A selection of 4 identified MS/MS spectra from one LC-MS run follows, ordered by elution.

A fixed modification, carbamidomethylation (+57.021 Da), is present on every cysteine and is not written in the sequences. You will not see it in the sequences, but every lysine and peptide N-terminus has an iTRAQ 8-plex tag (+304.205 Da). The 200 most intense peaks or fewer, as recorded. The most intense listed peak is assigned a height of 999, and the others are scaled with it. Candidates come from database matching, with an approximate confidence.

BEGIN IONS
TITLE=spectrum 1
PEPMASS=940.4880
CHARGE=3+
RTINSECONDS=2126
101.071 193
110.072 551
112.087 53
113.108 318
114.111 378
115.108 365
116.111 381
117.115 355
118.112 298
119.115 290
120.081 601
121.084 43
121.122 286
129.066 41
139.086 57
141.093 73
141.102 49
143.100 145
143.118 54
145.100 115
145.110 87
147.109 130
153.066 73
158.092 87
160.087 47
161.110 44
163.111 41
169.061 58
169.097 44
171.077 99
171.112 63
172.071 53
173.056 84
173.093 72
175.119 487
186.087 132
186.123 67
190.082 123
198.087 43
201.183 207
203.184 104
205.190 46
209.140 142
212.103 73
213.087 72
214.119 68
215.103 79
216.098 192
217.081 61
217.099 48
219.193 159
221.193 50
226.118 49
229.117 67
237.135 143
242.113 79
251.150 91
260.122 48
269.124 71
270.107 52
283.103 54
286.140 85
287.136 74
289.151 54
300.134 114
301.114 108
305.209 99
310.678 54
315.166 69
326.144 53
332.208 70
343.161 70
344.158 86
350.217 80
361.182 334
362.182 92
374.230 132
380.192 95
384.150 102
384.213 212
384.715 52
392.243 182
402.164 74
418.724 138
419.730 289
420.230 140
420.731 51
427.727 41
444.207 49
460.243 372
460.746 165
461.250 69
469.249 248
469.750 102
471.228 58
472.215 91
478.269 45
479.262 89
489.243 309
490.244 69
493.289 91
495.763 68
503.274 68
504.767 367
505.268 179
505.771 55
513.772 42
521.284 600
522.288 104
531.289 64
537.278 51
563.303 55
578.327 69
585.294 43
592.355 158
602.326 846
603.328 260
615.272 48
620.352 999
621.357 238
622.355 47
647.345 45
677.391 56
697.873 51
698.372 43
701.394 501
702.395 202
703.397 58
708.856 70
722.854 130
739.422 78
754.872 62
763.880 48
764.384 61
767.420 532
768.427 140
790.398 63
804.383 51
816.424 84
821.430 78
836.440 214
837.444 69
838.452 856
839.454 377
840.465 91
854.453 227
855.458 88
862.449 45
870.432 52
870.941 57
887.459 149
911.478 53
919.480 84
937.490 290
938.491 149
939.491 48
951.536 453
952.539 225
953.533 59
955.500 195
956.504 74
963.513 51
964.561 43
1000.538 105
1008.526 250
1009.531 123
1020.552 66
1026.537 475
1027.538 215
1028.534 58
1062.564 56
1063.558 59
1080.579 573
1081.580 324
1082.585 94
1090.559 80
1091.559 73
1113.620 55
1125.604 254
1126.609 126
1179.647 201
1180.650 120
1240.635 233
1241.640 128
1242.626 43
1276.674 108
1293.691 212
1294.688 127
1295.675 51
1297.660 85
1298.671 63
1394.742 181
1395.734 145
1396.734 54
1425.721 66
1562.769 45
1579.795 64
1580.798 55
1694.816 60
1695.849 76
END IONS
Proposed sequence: SEVFSTAVDGQTNVEIHVLQGER, probability 99%
Mods: only the fixed ones
Formula: C114[13C]7H195N34[15N]O42
Calculated mass: 2818.4404 Da
Cleavages seen: 21 of 22
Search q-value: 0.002
Fragment assignments: 101.071 -> immonium Q, 110.072 -> immonium H, 112.087 -> immonium R-NH3, 113.108 -> reporter ion, 114.111 -> reporter ion, 115.108 -> reporter ion, 116.111 -> reporter ion, 117.115 -> reporter ion, 118.112 -> reporter ion, 119.115 -> reporter ion, 121.122 -> reporter ion, 143.118 -> internal-AV-CO, 158.092 -> y1-NH3, 171.112 -> internal-AV, 173.056 -> internal-DG, 173.093 -> internal-TA, 175.119 -> y1, 186.087 -> internal-GQ, 186.123 -> internal-NV-CO, 198.087 -> internal-TN-H2O, 209.140 -> internal-HV-CO, 214.119 -> internal-NV, 215.103 -> internal-VD, 216.098 -> internal-TN, 217.099 -> internal-TN iso1, 229.117 -> internal-EV, 237.135 -> internal-HV, 242.113 -> internal-STA-H2O, 251.150 -> internal-IH, 260.122 -> internal-STA, 286.140 -> internal-AVD, 287.136 -> y2-NH3, 301.114 -> internal-DGQ, 315.166 -> internal-TNV, 343.161 -> internal-NVE, 344.158 -> y3-NH3, 350.217 -> internal-IHV, 361.182 -> y3, 362.182 -> internal-EIH-H2O, 380.192 -> internal-EIH, 392.243 -> b1, 402.164 -> internal-DGQT, 419.730 -> y7++, 420.230 -> y7++ iso1, 420.731 -> y7++ iso2, 444.207 -> internal-TNVE, 471.228 -> y4-H2O, 472.215 -> y4-NH3, 479.262 -> internal-VEIH, 489.243 -> y4, 490.244 -> y4 iso1, 493.289 -> a2, 503.274 -> b2-H2O, 521.284 -> b2, 522.288 -> b2 iso1, 585.294 -> y5-NH3, 592.355 -> a3, 602.326 -> y5, 603.328 -> y5 iso1, 620.352 -> b3, 621.357 -> b3 iso1, 622.355 -> b3 iso2, 647.345 -> y11++, 697.873 -> y12++, 698.372 -> y12++ iso1, 701.394 -> y6, 702.395 -> y6 iso1, 703.397 -> y6 iso2, 767.420 -> b4, 768.427 -> b4 iso1, 821.430 -> y7-NH3, 836.440 -> b5-H2O, 837.444 -> b5-H2O iso1, 838.452 -> y7, 839.454 -> y7 iso1, 854.453 -> b5, 855.458 -> b5 iso1, 937.490 -> b6-H2O, 938.491 -> b6-H2O iso1, 939.491 -> b6-H2O iso2, 951.536 -> y8, 952.539 -> y8 iso1, 955.500 -> b6, 956.504 -> b6 iso1, 1008.526 -> b7-H2O, 1009.531 -> b7-H2O iso1, 1026.537 -> b7, 1027.538 -> b7 iso1, 1028.534 -> b7 iso2, 1062.564 -> y9-H2O, 1063.558 -> y9-NH3, 1080.579 -> y9, 1081.580 -> y9 iso1, 1082.585 -> y9 iso2, 1125.604 -> b8, 1126.609 -> b8 iso1, 1179.647 -> y10, 1180.650 -> y10 iso1, 1240.635 -> b9, 1241.640 -> b9 iso1, 1276.674 -> y11-NH3, 1293.691 -> y11, 1294.688 -> y11 iso1, 1297.660 -> b10, 1298.671 -> b10 iso1, 1394.742 -> y12, 1395.734 -> y12 iso1, 1396.734 -> y12 iso2, 1425.721 -> b11, 1562.769 -> y14-NH3, 1579.795 -> y14, 1580.798 -> y14 iso1, 1694.816 -> y15

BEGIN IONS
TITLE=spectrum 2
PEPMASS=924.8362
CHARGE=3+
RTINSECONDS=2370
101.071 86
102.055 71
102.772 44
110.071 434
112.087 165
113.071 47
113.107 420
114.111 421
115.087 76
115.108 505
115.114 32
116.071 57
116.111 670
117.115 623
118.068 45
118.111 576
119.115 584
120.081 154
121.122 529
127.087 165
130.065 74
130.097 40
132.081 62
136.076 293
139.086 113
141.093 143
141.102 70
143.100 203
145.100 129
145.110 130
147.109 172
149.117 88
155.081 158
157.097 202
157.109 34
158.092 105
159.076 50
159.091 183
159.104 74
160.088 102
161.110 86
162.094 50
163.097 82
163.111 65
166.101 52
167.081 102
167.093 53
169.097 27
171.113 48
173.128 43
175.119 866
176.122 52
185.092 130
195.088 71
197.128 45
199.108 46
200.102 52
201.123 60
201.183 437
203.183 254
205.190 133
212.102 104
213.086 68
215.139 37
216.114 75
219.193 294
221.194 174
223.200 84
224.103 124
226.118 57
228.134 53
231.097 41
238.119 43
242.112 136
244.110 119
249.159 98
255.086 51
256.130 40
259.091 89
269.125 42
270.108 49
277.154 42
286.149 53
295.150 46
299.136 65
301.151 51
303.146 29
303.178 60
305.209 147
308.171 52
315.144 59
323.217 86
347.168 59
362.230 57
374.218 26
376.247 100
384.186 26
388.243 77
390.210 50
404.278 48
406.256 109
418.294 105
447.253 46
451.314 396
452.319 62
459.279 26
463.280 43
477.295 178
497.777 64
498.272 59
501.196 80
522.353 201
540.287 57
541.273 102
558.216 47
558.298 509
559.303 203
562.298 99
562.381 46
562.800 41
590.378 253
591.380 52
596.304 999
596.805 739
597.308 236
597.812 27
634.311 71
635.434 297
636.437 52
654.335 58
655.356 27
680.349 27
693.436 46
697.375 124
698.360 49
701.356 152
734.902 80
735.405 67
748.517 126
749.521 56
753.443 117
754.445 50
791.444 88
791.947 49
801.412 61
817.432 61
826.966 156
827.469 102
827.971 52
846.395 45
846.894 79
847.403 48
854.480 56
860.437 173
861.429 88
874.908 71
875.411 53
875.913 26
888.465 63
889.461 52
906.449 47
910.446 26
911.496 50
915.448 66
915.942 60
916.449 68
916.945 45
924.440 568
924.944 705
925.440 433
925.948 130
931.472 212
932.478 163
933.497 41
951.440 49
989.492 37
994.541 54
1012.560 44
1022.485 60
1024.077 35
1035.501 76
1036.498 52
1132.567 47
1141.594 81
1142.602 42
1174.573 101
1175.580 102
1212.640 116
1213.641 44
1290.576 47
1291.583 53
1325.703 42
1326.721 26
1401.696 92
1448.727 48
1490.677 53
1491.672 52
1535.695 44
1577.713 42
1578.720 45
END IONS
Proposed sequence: TAIYTGTEAIFDDGAGHILAK, probability 99%
Mods: only the fixed ones
Formula: C111[13C]14H198N30[15N]2O38
Calculated mass: 2771.4955 Da
Cleavages seen: 14 of 20
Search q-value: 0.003
Fragment assignments: 102.055 -> immonium E, 110.071 -> immonium H, 113.107 -> reporter ion, 114.111 -> reporter ion, 115.108 -> reporter ion, 115.114 -> reporter ion, 116.111 -> reporter ion, 117.115 -> reporter ion, 118.111 -> reporter ion, 119.115 -> reporter ion, 121.122 -> reporter ion, 136.076 -> immonium Y, 305.209 -> tag ion, 406.256 -> b1, 451.314 -> y1, 452.319 -> y1 iso1, 459.279 -> b2-H2O, 477.295 -> b2, 522.353 -> y2, 562.381 -> a3, 590.378 -> b3, 591.380 -> b3 iso1, 635.434 -> y3, 636.437 -> y3 iso1, 748.517 -> y4, 749.521 -> y4 iso1, 753.443 -> b4, 754.445 -> b4 iso1, 854.480 -> b5, 911.496 -> b6, 994.541 -> b7-H2O, 1012.560 -> b7, 1141.594 -> b8, 1142.602 -> b8 iso1, 1212.640 -> b9, 1213.641 -> b9 iso1, 1325.703 -> b10

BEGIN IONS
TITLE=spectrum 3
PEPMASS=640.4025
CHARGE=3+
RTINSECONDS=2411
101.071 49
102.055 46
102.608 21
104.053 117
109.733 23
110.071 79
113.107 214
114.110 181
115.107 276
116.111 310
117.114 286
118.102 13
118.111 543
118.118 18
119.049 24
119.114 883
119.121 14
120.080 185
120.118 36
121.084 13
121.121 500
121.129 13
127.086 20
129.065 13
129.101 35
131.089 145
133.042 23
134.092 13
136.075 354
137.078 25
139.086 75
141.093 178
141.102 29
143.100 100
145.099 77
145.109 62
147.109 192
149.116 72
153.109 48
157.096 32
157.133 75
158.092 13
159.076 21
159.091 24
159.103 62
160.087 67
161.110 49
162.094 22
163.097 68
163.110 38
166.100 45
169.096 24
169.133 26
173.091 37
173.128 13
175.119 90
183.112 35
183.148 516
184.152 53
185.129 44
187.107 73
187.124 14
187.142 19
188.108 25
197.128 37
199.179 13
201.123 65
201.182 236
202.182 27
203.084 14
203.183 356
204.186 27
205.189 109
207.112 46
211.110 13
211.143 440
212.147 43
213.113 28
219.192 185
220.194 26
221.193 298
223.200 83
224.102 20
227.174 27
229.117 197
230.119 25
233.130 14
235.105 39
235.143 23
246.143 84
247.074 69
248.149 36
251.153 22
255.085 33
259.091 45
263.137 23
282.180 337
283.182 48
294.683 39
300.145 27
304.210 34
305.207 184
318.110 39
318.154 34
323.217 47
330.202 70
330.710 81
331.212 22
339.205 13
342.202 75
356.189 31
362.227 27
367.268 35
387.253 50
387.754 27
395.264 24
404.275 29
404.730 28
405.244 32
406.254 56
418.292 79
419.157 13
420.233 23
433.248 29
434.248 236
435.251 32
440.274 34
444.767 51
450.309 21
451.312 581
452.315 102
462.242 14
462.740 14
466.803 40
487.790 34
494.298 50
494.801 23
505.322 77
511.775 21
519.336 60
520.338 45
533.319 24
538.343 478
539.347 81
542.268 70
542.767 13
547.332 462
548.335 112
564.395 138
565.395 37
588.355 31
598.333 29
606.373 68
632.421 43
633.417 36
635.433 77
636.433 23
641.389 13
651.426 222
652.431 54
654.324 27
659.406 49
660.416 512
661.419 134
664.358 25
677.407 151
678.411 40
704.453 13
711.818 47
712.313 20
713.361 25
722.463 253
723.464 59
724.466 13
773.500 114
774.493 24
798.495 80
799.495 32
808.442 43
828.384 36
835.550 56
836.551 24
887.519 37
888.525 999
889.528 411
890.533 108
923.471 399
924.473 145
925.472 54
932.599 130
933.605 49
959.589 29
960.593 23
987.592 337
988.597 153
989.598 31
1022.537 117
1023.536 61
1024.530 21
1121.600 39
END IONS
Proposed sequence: EIIIDVPLALSK, probability 99%
Mods: only the fixed ones
Formula: C75[13C]14H155N19[15N]2O24
Calculated mass: 1918.1964 Da
Cleavages seen: 11 of 11
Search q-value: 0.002
Fragment assignments: 102.055 -> immonium E, 113.107 -> reporter ion, 114.110 -> reporter ion, 115.107 -> reporter ion, 116.111 -> reporter ion, 117.114 -> reporter ion, 118.102 -> reporter ion, 118.111 -> reporter ion, 118.118 -> reporter ion, 119.114 -> reporter ion, 119.121 -> reporter ion, 120.118 -> reporter ion, 121.121 -> reporter ion, 282.180 -> internal-PLA, 283.182 -> internal-PLA iso1, 305.207 -> tag ion, 395.264 -> internal-PLAL, 406.254 -> a1, 434.248 -> b1, 435.251 -> b1 iso1, 451.312 -> y1, 452.315 -> y1 iso1, 466.803 -> y6++, 519.336 -> a2, 538.343 -> y2, 539.347 -> y2 iso1, 547.332 -> b2, 548.335 -> b2 iso1, 632.421 -> a3, 633.417 -> y3-H2O, 651.426 -> y3, 652.431 -> y3 iso1, 660.416 -> b3, 661.419 -> b3 iso1, 704.453 -> y4-H2O, 722.463 -> y4, 723.464 -> y4 iso1, 724.466 -> y4 iso2, 773.500 -> b4, 835.550 -> y5, 836.551 -> y5 iso1, 888.525 -> b5, 889.528 -> b5 iso1, 890.533 -> b5 iso2, 932.599 -> y6, 933.605 -> y6 iso1, 987.592 -> b6, 988.597 -> b6 iso1, 989.598 -> b6 iso2

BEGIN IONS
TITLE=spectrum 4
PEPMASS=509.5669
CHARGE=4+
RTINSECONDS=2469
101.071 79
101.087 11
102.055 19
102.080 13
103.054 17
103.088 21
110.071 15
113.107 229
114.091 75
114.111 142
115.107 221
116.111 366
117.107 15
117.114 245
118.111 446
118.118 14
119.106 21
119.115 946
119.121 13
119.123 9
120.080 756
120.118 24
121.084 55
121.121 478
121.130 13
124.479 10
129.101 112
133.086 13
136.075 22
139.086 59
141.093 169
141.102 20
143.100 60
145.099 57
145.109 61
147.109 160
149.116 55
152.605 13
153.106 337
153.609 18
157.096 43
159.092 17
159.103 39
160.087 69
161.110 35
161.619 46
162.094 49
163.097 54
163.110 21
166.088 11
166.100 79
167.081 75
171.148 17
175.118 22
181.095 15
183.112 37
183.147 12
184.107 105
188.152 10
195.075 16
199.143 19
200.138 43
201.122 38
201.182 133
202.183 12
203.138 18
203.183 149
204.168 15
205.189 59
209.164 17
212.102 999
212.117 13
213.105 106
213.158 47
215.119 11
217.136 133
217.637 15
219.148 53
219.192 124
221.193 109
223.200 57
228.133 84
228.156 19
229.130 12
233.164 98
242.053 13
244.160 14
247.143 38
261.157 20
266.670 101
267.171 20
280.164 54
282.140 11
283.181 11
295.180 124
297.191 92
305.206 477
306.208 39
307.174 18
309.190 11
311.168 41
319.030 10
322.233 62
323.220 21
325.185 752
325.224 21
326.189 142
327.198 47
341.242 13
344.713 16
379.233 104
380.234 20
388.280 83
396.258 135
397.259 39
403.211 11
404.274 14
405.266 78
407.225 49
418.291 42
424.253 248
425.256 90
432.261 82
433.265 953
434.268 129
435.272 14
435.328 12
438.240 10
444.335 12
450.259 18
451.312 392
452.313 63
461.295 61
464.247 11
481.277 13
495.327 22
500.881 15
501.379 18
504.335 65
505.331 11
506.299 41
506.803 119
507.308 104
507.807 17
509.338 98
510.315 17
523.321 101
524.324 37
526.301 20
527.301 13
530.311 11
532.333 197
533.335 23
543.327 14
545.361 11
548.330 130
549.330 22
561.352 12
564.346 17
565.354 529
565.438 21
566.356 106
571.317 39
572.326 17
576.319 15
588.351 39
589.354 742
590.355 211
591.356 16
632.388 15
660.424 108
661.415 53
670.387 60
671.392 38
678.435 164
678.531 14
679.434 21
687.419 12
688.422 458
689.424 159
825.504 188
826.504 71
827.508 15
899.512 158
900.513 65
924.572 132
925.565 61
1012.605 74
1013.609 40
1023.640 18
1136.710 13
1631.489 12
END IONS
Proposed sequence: QVGVPNLVVFLNK, probability 99%
Mods: only the fixed ones
Formula: C81[13C]14H159N23[15N]2O23
Calculated mass: 2034.2451 Da
Cleavages seen: 11 of 12
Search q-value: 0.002
Fragment assignments: 101.071 -> immonium Q, 113.107 -> reporter ion, 114.111 -> reporter ion, 115.107 -> reporter ion, 116.111 -> reporter ion, 117.107 -> reporter ion, 117.114 -> reporter ion, 118.111 -> reporter ion, 118.118 -> reporter ion, 119.106 -> reporter ion, 119.115 -> reporter ion, 119.121 -> reporter ion, 120.118 -> reporter ion, 121.121 -> reporter ion, 283.181 -> y2++, 305.206 -> tag ion, 306.208 -> tag ion iso1, 311.168 -> internal-VPN, 325.185 -> internal-PNL, 326.189 -> internal-PNL iso1, 327.198 -> internal-NLV, 405.266 -> a1, 424.253 -> internal-VPNL, 425.256 -> internal-VPNL iso1, 433.265 -> b1, 434.268 -> b1 iso1, 435.272 -> b1 iso2, 451.312 -> y1, 452.313 -> y1 iso1, 504.335 -> a2, 523.321 -> internal-PNLVV, 524.324 -> internal-PNLVV iso1, 532.333 -> b2, 533.335 -> b2 iso1, 548.330 -> y2-NH3, 549.330 -> y2-NH3 iso1, 565.354 -> y2, 566.356 -> y2 iso1, 589.354 -> b3, 590.355 -> b3 iso1, 591.356 -> b3 iso2, 660.424 -> y3-H2O, 661.415 -> y3-NH3, 670.387 -> internal-PNLVVF, 671.392 -> internal-PNLVVF iso1, 678.435 -> y3, 679.434 -> y3 iso1, 688.422 -> b4, 689.424 -> b4 iso1, 825.504 -> y4, 826.504 -> y4 iso1, 827.508 -> y4 iso2, 899.512 -> b6, 900.513 -> b6 iso1, 924.572 -> y5, 1012.605 -> b7, 1013.609 -> b7 iso1, 1023.640 -> y6, 1136.710 -> y7

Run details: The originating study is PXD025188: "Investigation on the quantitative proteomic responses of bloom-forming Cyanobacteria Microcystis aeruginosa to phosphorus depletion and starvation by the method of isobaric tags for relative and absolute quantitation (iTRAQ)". The sample under study is from Microcystis aeruginosa. The study asks how phosphorus limitation changes the proteome of the bloom-forming cyanobacterium Microcystis aeruginosa FACHB-905 and its microcystin production. Cultures were grown for 7 days at 5.4, 0.054 or 0 mg/L phosphorus, and biological replicates were combined in one 8-plex iTRAQ experiment. The runs are the 15 SCX fractions of that single labelled mixture. The sample: strain: FACHB-905; material: cells; medium: BG-11 with varied phosphorus; time: 7 days; mixed conditions: phosphorus 5.4 mg/L (2 replicates), 0.054 mg/L (3 replicates), 0 mg/L (3 replicates); fraction: SCX fraction 9. Proteins were cut into peptides with trypsin. These are HCD spectra acquired on Q Exactive HF.